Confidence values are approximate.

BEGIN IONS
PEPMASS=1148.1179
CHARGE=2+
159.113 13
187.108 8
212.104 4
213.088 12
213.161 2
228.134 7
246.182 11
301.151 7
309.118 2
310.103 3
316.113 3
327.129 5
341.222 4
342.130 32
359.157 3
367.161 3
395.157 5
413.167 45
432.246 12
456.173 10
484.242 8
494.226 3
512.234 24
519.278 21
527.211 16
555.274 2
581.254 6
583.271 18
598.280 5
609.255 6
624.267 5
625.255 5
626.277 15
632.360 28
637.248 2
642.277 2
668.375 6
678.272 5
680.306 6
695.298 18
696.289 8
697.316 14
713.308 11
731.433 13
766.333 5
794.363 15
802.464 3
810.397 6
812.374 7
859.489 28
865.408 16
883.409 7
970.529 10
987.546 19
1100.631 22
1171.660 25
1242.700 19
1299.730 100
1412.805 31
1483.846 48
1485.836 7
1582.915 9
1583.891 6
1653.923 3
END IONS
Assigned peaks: y2 = 246.182, y4 = 432.246, y5 = 519.278, y6 = 632.360, y7 = 731.433, y8 = 802.464, y9 = 859.489, y10 = 987.546, y11 = 1100.631, y12 = 1171.660, y13 = 1242.700, y14 = 1299.730, y15 = 1412.805, y16 = 1483.846, y17 = 1582.915, y18 = 1653.923, b2 = 187.108, b3 = 301.151, b6 = 642.277, b7 = 713.308, b8 = 812.374, b9 = 883.409, y10-NH3 = 970.529, b6-H2O = 624.267, b6-NH3 = 625.255, b7-H2O = 695.298, b7-NH3 = 696.289, b8-H2O = 794.363, b9-H2O = 865.408, a2 = 159.113, internal NP = 212.104, internal PD = 213.088, internal VL = 213.161, internal GAV = 228.134, internal DEA = 316.113, internal NPD = 327.129, internal PDE = 342.130, internal PDEA = 413.167, internal NPDE = 456.173, internal PDEAV = 512.234, internal PDEAVA = 583.271
Potential peptides:
* SVNPDEAVAIGAAIQGAVLSGEVK | 0.99
PTMs: none | Molecular formula: C99H167N27O35 | Theoretical neutral mass: 2294.2118 Da | Mass error: +4.1 ppm | Share of listed intensity explained: 83% | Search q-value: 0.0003 | Order taken from the database: S1-V2, P4-E6, G21-E22, V23-K24

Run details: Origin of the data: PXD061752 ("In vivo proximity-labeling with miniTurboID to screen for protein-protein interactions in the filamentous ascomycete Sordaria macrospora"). Biological source: Sordaria macrospora. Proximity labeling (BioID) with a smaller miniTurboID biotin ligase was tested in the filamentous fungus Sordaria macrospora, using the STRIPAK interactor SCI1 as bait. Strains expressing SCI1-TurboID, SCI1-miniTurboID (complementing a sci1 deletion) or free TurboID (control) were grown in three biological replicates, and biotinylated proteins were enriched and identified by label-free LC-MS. Conditions of this sample: material: mycelium, biotin affinity-enriched proteins; medium: Biomalt maize medium. Cleaved with trypsin. Mass spectrometer: Q Exactive HF. Fragment peaks have been charge-reduced to 1+ wherever their charge could be determined.